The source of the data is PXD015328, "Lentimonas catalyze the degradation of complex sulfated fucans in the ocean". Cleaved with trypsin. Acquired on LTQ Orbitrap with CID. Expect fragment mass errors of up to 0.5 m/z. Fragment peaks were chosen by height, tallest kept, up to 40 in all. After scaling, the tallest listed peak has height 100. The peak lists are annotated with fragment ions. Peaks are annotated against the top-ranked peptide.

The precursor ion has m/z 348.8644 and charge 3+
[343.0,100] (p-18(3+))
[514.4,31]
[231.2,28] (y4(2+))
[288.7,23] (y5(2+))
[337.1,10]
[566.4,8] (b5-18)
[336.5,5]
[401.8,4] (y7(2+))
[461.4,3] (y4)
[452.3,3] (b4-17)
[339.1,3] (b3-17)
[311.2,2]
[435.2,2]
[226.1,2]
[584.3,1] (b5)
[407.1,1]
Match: QNILDTGKR
How sure: secure, 99%
Modifications: none
Mass error: -0.9 ppm
Intensity explained: 77%
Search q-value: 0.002
Observed mass: 1043.571 Da
Stretches of unproven order: Q1-N2, T6-R9